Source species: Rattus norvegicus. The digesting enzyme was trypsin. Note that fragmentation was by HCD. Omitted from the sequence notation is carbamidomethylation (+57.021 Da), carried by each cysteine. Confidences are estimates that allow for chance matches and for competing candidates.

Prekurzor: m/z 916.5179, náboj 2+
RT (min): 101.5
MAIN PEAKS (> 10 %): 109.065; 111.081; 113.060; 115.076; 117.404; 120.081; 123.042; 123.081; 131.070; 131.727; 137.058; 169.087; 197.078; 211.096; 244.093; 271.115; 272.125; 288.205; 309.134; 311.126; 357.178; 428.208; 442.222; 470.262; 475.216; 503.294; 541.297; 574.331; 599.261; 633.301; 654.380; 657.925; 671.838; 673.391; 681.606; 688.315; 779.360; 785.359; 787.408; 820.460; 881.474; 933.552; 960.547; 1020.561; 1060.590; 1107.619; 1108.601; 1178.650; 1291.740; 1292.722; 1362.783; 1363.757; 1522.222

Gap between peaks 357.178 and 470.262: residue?
The spacing comes out at 113.084. That corresponds to leucine or isoleucine (L/I), residue mass 113.084.

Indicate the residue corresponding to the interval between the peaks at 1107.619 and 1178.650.
Gap of 71.031 observed, consistent with residue mass 71.037 for alanine (A).

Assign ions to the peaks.
288.205 → y2 +LR
503.294 → y4 +SQ
574.331 → y5 +A
673.391 → y6 +V
820.460 → y7 +F
933.552 → y8 +L
1107.619 → y10 +SS
1178.650 → y11 +A
1291.740 → y12 +I
1362.783 → y13 +A
244.093 → b2 +DQ
357.178 → b3 +L
470.262 → b4 +L
541.297 → b5 +A
654.380 → b6 +I
881.474 → b9-18
120.081 → imm. F

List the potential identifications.
DQLLAIASSLFVASQLR
Confidence: secure

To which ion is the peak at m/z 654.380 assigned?
m/z 654.380 represents b6, namely the first 6 residues (DQLLAI), charge 1+.

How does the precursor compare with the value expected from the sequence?
Compared with the calculated m/z (916.5175), the error amounts to +0.5 ppm.